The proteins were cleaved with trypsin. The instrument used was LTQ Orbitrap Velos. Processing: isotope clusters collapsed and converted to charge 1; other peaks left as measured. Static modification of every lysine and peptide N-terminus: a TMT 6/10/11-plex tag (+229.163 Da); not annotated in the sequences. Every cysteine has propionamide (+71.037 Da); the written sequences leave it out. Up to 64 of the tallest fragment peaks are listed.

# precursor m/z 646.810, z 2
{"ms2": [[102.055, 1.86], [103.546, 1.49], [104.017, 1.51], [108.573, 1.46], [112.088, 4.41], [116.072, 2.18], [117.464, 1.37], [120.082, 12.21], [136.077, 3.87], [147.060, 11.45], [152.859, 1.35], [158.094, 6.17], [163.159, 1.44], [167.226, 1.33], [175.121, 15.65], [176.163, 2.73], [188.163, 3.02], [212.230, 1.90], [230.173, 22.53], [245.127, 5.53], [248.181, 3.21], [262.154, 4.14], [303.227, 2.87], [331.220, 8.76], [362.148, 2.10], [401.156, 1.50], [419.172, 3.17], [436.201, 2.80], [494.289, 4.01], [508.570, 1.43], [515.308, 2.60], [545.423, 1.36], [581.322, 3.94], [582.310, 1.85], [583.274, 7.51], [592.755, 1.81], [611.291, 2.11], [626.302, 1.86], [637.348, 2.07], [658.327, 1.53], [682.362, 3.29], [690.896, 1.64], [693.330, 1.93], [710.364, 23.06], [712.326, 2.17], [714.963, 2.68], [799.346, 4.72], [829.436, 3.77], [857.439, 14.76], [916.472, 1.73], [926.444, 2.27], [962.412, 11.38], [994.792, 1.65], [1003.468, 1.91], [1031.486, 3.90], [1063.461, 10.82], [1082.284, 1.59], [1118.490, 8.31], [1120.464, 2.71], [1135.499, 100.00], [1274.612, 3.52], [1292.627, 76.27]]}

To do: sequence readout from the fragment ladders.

Precursor at m/z 646.810 and 2+, hence neutral mass 1291.605 Da.

y series, C-terminal end first, starting from the mass of water plus a proton (19.018):
y1 175.121: +156.103 = R
y2 262.154: +87.033 = S
y3 436.201: +174.047 = C(+71.04)
y4 583.274: +147.073 = F
y5 712.326: +129.052 = E
y6 799.346: +87.020 = S
y7 962.412: +163.066 = Y
Gap between the last y ion and the whole peptide (MH+): 330.20 = T with the terminal +229.16

b ladder, starting at 1.007 for a proton, read from the N-terminus:
b1 331.220: +330.213 = T with the terminal +229.16
b2 494.289: +163.069 = Y
b3 581.322: +87.033 = S
b4 710.364: +129.042 = E
b5 857.439: +147.075 = F
b6 1031.486: +174.047 = C(+71.04)
From the last b ion to the whole peptide (MH+ - H2O): 243.12 = perhaps G + W, or R + S (order unknown)

The assignment is TYSEFCSR, and calculation gives its mass as 1291.607 Da.

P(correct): 99%
Fragment ions: y(1) (175.121) | y(2) (262.154) | y(3) (436.201) | y(4) (583.274) | y(5) (712.326) | y(6) (799.346) | y(7) (962.412) | b(1) (331.220) | b(2) (494.289) | b(3) (581.322) | b(4) (710.364) | b(5) (857.439) | b(6) (1031.486) | y(1)-NH3 (158.094) | y(2)-NH3 (245.127) | y(3)-NH3 (419.172) | a(1) (303.227) | a(5) (829.436) | precursor (1292.627) | immonium E (102.055) | immonium R-NH3 (112.088) | immonium F (120.082) | immonium Y (136.077) | whole tag (230.173)